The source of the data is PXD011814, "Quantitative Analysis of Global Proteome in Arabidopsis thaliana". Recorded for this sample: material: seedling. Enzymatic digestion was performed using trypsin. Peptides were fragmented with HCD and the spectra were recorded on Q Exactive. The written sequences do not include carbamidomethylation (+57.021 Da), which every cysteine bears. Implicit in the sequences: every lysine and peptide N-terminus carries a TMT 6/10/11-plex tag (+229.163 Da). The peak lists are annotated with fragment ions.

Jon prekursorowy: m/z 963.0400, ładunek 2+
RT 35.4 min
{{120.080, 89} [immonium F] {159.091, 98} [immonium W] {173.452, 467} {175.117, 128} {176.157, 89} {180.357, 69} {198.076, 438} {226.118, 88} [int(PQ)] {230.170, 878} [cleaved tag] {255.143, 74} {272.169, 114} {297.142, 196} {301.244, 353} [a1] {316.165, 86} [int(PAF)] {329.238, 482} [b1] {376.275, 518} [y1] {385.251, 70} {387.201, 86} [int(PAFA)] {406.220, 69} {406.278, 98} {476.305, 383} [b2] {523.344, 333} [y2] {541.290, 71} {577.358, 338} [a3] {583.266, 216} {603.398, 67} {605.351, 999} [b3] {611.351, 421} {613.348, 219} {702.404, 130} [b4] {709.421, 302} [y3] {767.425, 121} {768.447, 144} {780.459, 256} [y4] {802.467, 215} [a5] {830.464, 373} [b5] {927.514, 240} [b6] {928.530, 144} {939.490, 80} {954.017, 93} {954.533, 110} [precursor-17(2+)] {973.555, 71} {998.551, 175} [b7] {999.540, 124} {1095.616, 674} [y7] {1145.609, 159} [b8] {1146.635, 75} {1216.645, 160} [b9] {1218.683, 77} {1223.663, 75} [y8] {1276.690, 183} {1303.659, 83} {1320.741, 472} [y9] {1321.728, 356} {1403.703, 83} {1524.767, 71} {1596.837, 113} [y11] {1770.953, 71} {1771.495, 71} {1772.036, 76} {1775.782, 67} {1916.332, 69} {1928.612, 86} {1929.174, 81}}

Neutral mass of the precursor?
The neutral mass is 1924.065 Da, from (m/z − 1.00728) × 2.

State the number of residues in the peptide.
Its length is 12 residues.

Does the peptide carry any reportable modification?
No modifications to list.

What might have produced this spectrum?
VFEPQPAFAWFK
How sure: 0.99